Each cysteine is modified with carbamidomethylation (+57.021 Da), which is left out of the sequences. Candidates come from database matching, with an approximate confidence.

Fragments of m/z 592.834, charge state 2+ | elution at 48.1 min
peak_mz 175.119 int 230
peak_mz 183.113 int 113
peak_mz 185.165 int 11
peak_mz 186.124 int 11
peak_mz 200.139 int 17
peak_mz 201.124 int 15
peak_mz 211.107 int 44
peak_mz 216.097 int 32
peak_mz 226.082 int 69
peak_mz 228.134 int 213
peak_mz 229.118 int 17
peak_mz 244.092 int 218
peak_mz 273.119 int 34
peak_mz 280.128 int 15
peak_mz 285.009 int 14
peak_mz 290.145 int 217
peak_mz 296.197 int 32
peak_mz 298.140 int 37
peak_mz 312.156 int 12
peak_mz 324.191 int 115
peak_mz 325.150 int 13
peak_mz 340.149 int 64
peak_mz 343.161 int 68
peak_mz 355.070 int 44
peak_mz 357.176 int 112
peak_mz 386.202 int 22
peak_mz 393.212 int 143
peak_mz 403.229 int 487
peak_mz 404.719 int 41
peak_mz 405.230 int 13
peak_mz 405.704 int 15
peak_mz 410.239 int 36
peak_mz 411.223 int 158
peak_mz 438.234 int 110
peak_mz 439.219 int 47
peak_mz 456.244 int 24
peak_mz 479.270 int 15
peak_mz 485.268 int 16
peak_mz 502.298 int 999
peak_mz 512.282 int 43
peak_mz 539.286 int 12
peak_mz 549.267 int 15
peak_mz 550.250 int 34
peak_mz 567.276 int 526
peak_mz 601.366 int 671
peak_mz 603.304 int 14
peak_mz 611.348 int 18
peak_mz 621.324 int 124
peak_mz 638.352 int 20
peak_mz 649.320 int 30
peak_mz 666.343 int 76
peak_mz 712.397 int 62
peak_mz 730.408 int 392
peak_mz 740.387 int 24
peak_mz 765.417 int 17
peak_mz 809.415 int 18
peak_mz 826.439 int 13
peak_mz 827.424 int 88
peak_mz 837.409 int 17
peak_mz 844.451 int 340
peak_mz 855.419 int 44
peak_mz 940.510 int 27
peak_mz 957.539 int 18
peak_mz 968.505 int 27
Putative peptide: QVLNEVVIDR, 0.99
Calculated mass: 1183.6561 Da
Matched intensity: 81%
Bonds covered: 8 of 9
From protein: NAD kinase (NADK, O95544)
Order taken from the database: Q1-V2
Peak assignments: 175.12 y1, 200.14 a2, 201.12 internal EV-CO, 211.11 b2-NH3, 216.10 internal NE-CO, 226.08 internal NE-H2O, 228.13 b2, 229.12 internal EV, 244.09 internal NE, 273.12 y2-NH3, 290.15 y2, 324.19 b3-NH3, 325.15 internal NEV-H2O, 343.16 internal NEV, 357.18 internal LNE, 386.20 y3-NH3, 403.23 y3, 438.23 b4-NH3, 456.24 internal VLNE, 479.27 y8^2, 485.27 y4-NH3, 502.30 y4, 567.28 b5-NH3, 601.37 y5, 666.34 b6-NH3, 712.40 y6-H2O, 730.41 y6, 765.42 b7-NH3, 826.44 y7-H2O, 827.42 y7-NH3, 844.45 y7, 940.51 y8-NH3, 957.54 y8

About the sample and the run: organism=Homo sapiens. Note that fragmentation was by HCD.